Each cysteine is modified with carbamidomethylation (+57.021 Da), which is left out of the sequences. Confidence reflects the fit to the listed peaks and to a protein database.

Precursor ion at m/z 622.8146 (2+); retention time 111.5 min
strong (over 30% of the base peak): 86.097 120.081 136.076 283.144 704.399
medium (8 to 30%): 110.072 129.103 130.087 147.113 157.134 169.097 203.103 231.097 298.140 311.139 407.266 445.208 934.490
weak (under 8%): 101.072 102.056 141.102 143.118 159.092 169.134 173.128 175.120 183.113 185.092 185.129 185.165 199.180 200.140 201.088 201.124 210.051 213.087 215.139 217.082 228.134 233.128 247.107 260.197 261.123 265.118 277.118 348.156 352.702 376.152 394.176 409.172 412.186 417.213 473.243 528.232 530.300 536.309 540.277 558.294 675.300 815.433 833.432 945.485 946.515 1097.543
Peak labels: 147.113 is y1, 260.197 is y2, 407.266 is y3, 536.309 is y4, 704.399 is y6, 352.702 is y6^2, 833.432 is y7, 934.490 is y8, 1097.543 is y9, 311.139 is b2, 412.186 is b3, 129.103 is y1-H2O, 130.087 is y1-NH3, 815.433 is y7-H2O, 540.277 is y9-H2O^2, 394.176 is b3-H2O, 283.144 is a2, 141.102 is int. PA-CO, 169.097 is int. PA, 201.088 is int. AE, 203.103 is int. TE-CO, 213.087 is int. TE-H2O, 231.097 is int. TE, 247.107 is int. YT-H2O, 265.118 is int. YT, 277.118 is int. EF, 298.140 is int. EPA, 348.156 is int. AEF, 445.208 is int. PAEF, 558.294 is int. PAEFI, 86.097 is Imm-L/I, 102.056 is Imm-E, 120.081 is Imm-F, 136.076 is Imm-Y
Candidate: FYTEPAEFIK
Confidence in the match: almost certain
Modified residues: none
Share of listed intensity explained: 81%
Bond coverage: 8 of 9
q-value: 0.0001
Measured neutral mass: 1243.615 Da

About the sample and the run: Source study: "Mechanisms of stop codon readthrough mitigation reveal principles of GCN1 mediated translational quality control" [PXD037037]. The study's record names Caenorhabditis elegans and Homo sapiens. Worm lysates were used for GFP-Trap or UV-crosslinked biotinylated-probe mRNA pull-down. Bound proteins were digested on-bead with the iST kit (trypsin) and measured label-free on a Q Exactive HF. Proteins were proteolysed with trypsin. Peptides were fragmented with HCD and the spectra were recorded on Q Exactive HF.